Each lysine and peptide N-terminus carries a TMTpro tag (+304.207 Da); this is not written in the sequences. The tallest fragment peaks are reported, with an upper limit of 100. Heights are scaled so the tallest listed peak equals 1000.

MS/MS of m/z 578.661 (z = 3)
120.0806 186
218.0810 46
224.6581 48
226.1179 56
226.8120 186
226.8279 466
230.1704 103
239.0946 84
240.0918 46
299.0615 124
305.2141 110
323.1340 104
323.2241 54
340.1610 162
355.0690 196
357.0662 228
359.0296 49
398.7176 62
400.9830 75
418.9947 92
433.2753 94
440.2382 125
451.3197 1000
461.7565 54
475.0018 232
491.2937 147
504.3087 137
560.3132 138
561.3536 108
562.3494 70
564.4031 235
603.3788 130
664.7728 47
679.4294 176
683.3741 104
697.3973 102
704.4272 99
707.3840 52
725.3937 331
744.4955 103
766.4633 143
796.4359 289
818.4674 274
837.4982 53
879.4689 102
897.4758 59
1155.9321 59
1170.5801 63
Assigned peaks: 451.3197 (y1); 564.4031 (y2); 679.4294 (y3); 766.4633 (y4); 837.4982 (y5); 491.2937 (b1); 725.3937 (b3); 796.4359 (b4); 897.4758 (b5); 1170.5801 (b8); 560.3132 (b2-H2O); 707.3840 (b3-H2O); 879.4689 (b5-H2O); 697.3973 (a3); 120.0806 (immonium F); 305.2141 (whole tag)
Best match: WSFATASDIK
Confidence in the match: 99%
PTMs: only the fixed ones
Elemental formula: C68[13C]14H126N14[15N]4O22
Theoretical neutral mass: 1732.9645 Da
Explained intensity: 46%
Bonds covered: 8 of 9
Source protein: Putative serine/threonine protein kinase (Bd2869, Q6MJB2)

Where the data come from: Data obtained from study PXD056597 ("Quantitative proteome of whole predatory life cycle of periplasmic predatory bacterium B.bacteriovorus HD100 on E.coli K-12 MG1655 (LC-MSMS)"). The specimen is from Bdellovibrio bacteriovorus HD100. Conditions of this sample: strain: HD100 and K-12 MG1655; material: cell pellet; genotype: wild type; medium: Ca/HEPES buffer. Digest: trypsin. MS instrument: Orbitrap Fusion Lumos.